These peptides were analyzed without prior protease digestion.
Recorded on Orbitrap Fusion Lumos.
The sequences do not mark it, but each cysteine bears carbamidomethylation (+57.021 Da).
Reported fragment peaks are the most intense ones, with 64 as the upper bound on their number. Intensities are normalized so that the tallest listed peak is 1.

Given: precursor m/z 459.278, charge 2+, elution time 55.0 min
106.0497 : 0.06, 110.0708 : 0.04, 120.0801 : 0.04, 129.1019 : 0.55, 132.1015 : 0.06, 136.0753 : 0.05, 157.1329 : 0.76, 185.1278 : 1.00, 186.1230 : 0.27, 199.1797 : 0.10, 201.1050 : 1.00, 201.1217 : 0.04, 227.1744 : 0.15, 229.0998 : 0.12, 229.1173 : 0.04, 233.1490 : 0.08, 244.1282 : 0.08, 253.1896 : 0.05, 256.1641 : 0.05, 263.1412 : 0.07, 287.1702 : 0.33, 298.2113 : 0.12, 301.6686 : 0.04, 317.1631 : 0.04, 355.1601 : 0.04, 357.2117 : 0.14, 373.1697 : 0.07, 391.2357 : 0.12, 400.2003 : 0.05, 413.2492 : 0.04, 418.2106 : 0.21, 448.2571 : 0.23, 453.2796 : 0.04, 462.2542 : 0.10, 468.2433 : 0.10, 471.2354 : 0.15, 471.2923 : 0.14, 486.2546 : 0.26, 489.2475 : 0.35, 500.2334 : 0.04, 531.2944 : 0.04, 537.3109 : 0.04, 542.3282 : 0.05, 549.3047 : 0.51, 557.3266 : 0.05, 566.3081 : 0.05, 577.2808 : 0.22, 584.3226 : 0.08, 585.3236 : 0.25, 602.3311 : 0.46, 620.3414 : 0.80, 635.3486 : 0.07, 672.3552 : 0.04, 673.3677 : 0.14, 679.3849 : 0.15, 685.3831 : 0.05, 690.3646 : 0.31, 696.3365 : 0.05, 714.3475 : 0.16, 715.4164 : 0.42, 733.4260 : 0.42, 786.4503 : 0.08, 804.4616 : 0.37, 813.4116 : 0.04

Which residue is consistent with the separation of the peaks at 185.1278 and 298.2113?
The match is leucine or isoleucine (L/I): gap 113.0835, residue mass 113.0841.

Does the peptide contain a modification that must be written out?
No modifications to list.

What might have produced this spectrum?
{"IAIATGKML": "very strong"}

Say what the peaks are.
y1 at 132.10 | y2 at 263.14 | y3 at 391.24 | y4 at 448.26 | y5 at 549.30 | y6 at 620.34 | y7 at 733.43 | y8 at 804.46 | b2 at 185.13 | b3 at 298.21 | b8 at 786.45 | y5-H2O at 531.29 | y6-H2O at 602.33 | y6-H2O++ at 301.67 | y7-H2O at 715.42 | a2 at 157.13 | int GK at 186.12 | int AIA at 256.16 | int TGK at 287.17 | int GKM at 317.16 | int AIAT at 357.21 | int TGKM at 418.21

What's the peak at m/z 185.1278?
The identity of the m/z 185.1278 peak is b2: the first 2 residues (IA), charge 1+.